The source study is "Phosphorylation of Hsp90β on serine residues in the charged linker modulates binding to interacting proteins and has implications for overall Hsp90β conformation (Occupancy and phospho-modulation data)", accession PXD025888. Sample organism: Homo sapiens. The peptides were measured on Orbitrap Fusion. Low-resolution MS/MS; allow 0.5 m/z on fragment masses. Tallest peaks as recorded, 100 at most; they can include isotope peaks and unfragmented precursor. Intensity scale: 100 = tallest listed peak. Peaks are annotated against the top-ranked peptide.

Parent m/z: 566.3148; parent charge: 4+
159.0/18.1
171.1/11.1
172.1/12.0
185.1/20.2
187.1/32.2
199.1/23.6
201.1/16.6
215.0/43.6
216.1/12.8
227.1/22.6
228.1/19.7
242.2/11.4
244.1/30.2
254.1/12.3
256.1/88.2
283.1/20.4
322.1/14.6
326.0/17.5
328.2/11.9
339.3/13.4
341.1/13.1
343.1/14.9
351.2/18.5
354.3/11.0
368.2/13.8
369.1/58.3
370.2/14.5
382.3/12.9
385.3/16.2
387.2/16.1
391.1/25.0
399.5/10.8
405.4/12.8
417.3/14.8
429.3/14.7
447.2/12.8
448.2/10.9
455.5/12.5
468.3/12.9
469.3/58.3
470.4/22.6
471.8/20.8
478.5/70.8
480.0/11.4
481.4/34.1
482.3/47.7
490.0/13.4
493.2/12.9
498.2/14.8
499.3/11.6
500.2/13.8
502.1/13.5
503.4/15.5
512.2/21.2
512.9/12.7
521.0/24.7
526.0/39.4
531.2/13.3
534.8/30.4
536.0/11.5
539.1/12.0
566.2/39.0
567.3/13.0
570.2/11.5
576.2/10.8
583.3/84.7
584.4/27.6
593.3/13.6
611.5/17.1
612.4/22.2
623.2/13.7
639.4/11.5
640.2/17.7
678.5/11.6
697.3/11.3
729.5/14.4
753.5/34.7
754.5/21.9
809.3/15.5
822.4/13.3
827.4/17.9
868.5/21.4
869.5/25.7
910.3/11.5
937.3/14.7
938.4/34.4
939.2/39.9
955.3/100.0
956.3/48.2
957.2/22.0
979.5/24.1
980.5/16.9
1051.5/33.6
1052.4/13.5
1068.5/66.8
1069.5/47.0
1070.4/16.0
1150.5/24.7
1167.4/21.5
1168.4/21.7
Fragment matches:
ion	m/z
y2+ +TK(+8.01)	256.1
y3+ +I	369.1
y4+ +L	482.3
y5+ +T	583.3
y7+ +GI	753.5
y8+ +D	868.5
b2+ +QL	242.2
b4+ +NH	493.2
b5+ +F	640.2
b7+ +WE	955.3
b7++	478.5
b8+ +I	1068.5
b8++	534.8
y3-H2O+	351.2
b7-H2O+	937.3
b8-NH3+	1051.5
a3+	328.2
b7-NH3+ or b16-H2O++	938.4
imm(W)	159.0
y3+ isotope	370.2
y7+ isotope	754.5
b7+ isotope	956.3
b8-NH3+ isotope	1052.4
b8+ isotope	1069.5
Assignment: QLNHFWEIVVQDGITLITK(+8.01) - confident
Mods: a heavy SILAC label on K19
Molecular formula: C99[13C]6H164N24[15N]2O29
Precursor mass error: +0.1 ppm
Share of listed intensity explained: 40%
Protein match: X-ray repair cross-complementing protein 5 (XRCC5, P13010)
Residues: 670-688
Neutral mass: 2261.230 Da